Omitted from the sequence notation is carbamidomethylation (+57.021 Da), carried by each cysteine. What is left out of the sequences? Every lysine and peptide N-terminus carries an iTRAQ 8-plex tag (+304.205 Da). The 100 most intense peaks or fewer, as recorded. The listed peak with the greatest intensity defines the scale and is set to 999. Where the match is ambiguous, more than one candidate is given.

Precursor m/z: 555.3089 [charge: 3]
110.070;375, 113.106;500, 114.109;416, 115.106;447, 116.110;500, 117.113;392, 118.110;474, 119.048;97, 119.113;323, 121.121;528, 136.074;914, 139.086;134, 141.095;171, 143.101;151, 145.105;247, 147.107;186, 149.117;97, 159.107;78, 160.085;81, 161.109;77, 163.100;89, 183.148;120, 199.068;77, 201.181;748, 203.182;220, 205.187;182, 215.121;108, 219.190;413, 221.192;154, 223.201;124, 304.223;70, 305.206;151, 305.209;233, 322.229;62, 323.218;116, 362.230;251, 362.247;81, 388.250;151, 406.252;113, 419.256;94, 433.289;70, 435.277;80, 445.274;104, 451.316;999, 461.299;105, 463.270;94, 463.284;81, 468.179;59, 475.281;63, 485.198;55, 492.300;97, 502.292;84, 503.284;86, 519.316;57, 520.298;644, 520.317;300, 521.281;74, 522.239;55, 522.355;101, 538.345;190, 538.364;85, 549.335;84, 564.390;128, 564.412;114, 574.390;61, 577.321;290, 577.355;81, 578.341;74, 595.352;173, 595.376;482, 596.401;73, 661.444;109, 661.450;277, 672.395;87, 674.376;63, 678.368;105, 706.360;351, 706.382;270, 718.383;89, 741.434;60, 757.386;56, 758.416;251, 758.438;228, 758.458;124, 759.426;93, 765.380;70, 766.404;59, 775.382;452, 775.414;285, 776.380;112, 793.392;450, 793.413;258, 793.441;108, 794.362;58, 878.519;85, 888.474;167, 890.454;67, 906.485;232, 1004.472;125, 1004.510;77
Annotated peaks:
reporter 113.106
reporter 114.109
reporter 115.106
reporter 116.110
reporter 117.113
reporter 118.110
reporter 119.113
reporter 121.121
Imm-Y 136.074
intact tag 305.209
b1 362.230
a2 435.277
b2-H2O 445.274
y1 451.316
b2 463.284
a3 492.300
b3-H2O 502.292
b3 520.298
y2 538.345
b4 577.321
y3-H2O 577.355
y3-NH3 578.341
y3 595.376
a5 678.368
b5 706.360
y4 758.438
b6-H2O 775.382
b6-H2O iso1 776.380
b6 793.392
b7-H2O 888.474
b7 906.485
ID: GTGGESIYGSK, firm, 99%
Modifications: only the fixed ones
Formula: C58[13C]14H118N18[15N]2O24
Explained intensity: 53%
Bonds covered: 10 of 10
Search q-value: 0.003
Residues the ladder does not order: none

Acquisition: Sampled organism(s): Arachis hypogaea. Sample details: run type: fraction series; material: shell; extract: high-pH reversed-phase peptide fraction; itraq channels: mixed treatment conditions. The sample was digested using trypsin. Tandem mass spectra were obtained on TripleTOF 5600.